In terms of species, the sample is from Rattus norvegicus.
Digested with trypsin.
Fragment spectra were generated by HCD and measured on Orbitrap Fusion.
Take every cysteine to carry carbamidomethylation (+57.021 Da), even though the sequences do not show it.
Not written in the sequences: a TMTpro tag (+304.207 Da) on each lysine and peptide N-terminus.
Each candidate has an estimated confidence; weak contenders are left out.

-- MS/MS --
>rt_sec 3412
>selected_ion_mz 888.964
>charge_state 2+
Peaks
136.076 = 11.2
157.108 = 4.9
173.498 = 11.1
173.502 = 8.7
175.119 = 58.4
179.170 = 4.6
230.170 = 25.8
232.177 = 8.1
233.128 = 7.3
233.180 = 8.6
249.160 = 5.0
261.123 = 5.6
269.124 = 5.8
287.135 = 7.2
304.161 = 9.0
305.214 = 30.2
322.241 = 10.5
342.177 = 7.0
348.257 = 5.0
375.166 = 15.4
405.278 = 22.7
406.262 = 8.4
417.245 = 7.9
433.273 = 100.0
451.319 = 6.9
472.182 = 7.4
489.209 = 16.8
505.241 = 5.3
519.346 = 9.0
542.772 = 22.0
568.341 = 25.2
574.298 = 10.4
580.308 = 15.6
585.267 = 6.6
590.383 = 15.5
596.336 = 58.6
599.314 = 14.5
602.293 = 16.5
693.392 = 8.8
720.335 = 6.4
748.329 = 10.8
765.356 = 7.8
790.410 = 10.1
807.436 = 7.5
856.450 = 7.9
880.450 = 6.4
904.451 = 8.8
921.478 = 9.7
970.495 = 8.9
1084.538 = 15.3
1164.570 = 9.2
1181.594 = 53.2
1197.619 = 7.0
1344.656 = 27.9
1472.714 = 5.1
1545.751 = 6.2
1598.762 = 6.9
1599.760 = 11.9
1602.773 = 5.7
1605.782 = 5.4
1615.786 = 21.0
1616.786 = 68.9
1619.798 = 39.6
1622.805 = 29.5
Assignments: 175.119 -> y_1 | 304.161 -> y_2 | 417.245 -> y_3 | 580.308 -> y_4 | 807.436 -> y_6 | 921.478 -> y_7 | 542.772 -> y_8++ | 1181.594 -> y_9 | 1344.656 -> y_10 | 433.273 -> b_1 | 596.336 -> b_2 | 693.392 -> b_3 | 856.450 -> b_4 | 970.495 -> b_5 | 1084.538 -> b_6 | 1197.619 -> b_7 | 157.108 -> y_1-H2O | 287.135 -> y_2-NH3 | 790.410 -> y_6-NH3 | 904.451 -> y_7-NH3 | 1164.570 -> y_9-NH3 | 405.278 -> a_1 | 568.341 -> a_2 | 880.450 -> p-NH3++ | 233.128 -> int(YP-CO) | 261.123 -> int(YP) | 342.177 -> int(NNL) | 375.166 -> int(PYN) | 489.209 -> int(PYNN) | 505.241 -> int(YNNL) | 602.293 -> int(PYNNL) | 765.356 -> int(PYNNLY) | 136.076 -> immonium Y | 305.214 -> tag ion
Interpretation: QYPYNNLYLER
Estimated confidence: 0.99
Runners-up: n/a
Chemical formula: C76[13C]7H122N18[15N]2O23 | Backbone bonds with an ion: 10 of 10 | Precursor neutral mass: 1775.913 Da